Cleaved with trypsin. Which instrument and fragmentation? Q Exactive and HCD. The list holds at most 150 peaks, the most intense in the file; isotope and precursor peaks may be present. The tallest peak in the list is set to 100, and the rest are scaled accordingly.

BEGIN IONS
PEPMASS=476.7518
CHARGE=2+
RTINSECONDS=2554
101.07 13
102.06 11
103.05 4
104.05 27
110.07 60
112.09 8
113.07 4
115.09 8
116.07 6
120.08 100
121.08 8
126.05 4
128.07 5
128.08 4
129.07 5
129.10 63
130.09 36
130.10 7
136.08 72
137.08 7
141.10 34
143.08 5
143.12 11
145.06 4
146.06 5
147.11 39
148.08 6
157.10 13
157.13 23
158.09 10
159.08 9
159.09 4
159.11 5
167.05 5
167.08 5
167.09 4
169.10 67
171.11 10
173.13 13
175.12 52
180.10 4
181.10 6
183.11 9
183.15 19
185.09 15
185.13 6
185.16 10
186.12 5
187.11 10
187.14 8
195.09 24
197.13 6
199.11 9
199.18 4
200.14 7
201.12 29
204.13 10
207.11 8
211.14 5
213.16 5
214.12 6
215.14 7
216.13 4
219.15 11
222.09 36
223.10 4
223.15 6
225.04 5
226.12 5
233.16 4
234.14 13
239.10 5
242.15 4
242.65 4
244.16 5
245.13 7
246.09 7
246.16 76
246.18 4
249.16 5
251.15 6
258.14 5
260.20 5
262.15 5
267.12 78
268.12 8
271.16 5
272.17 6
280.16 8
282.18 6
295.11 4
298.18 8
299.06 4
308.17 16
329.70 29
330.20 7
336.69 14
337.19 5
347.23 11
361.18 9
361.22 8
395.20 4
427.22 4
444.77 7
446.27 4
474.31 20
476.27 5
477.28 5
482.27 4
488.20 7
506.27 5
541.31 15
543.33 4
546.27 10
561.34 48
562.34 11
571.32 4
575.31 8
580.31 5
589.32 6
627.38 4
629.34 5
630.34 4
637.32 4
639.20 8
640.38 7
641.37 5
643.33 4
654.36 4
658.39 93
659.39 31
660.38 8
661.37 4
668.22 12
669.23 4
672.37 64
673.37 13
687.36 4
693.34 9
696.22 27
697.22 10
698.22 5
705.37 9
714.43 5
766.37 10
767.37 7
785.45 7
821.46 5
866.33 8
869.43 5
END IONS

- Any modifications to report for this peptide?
  No, there is none to report.

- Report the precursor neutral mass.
  Multiplying (m/z − 1.00728) by 2 gives a neutral mass of 951.489 Da.

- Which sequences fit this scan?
  MYPSLVSR
How sure: high
Not ruled out: n/a

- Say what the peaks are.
  y1 175.12 | y2 262.15 | y3 361.22 | y4 474.31 | y5 561.34 | y6 658.39 | y6(2+) 329.70 | y7 821.46 | b2 295.11 | y1-NH3 158.09 | y2-NH3 245.13 | y5-H2O 543.33 | y5-H2O(2+) 272.17 | y6-H2O 640.38 | y6-NH3 641.37 | a2 267.12 | internal-PSL-H2O 280.16 | internal-PSL 298.18 | immonium M 104.05 | immonium R-NH3 112.09 | immonium Y 136.08 | immonium Y iso1 137.08 | a2 iso1 268.12 | y6(2+) iso1 330.20 | y5 iso1 562.34 | y6 iso1 659.39

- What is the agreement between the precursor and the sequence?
  The m/z should be 476.7497 in theory, so the error is +4.5 ppm.

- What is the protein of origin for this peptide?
  non-specific serine/threonine protein kinase (SRPK, A0A6M3Q7C8), residues 335 to 342; the same sequence is also encoded elsewhere (other genes: 2).

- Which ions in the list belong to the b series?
  b2.